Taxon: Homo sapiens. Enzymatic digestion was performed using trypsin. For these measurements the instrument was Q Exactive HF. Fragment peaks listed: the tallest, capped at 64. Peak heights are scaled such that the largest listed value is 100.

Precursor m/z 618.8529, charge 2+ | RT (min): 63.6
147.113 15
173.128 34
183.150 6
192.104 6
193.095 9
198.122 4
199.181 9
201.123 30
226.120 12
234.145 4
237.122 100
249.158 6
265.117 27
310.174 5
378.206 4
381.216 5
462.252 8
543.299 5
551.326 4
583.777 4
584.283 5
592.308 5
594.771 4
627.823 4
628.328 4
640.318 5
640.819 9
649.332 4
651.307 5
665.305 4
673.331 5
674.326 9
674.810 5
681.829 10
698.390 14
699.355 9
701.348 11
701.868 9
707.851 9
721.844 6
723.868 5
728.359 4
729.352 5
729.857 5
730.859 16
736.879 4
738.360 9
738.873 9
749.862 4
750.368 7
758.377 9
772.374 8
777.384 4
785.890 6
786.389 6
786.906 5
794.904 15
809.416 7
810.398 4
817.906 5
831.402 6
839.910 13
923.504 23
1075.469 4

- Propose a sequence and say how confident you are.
  SLIPQFGLFSK (very strong)

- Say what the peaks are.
  147.11 is y1 | 234.15 is y2 | 381.22 is y3 | 551.33 is y5 | 698.39 is y6 | 923.50 is y8 | 462.25 is y8^2 | 201.12 is b2 | 809.42 is y7-NH3 | 173.13 is a2

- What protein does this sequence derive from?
  Serine protease inhibitor Kazal-type 2 (SPINK2, P20155), residues 20 to 30.

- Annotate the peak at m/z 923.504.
  The ion observed at m/z 923.504 is y8. It represents the last 8 residues (PQFGLFSK), charge 1+.